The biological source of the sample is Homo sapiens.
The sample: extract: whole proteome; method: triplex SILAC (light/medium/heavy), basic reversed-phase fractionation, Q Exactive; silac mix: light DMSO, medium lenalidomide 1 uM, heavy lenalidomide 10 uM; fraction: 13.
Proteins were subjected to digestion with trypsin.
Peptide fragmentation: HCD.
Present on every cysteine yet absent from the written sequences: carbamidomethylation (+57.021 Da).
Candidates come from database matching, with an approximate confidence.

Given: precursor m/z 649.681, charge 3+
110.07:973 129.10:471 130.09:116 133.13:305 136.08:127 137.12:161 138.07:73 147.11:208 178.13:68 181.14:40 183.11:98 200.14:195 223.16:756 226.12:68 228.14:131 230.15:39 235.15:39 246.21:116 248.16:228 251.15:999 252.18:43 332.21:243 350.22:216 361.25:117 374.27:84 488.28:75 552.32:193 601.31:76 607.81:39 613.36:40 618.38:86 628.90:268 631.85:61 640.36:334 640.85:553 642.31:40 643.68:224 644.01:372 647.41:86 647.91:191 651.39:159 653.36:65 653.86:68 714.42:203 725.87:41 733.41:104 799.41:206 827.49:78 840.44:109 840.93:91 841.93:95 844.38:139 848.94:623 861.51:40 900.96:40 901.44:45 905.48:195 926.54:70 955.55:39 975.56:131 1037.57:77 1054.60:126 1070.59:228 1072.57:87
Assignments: 147.11 y1, 248.16 y2, 361.25 y3, 618.38 y5, 733.41 y6, 861.51 y7, 975.56 y8, 488.28 y8^2, 552.32 y9^2, 653.36 y11^2, 799.41 y13^2, 848.94 y14^2, 905.48 y15^2, 251.15 b2, 350.22 b3, 844.38 b7, 607.81 b10^2, 900.96 b15^2, 129.10 y1-H2O, 130.09 y1-NH3, 230.15 y2-H2O, 332.21 b3-H2O, 841.93 b14-NH3^2, 223.16 a2, 643.68 prec-H2O^3, 110.07 Imm-H, 136.08 Imm-Y, 644.01 prec-H2O^3 isotope, 653.86 y11^2 isotope
What it could be:
- HLVYESDKNKDEKLTK (99%)
Modifications: none | Calculated mass: 1946.0109 Da | Share of listed intensity explained: 62% | Observed mass: 1946.021 Da | Residues whose order the peaks leave open: Y4-E5, S6-D7, E12-K13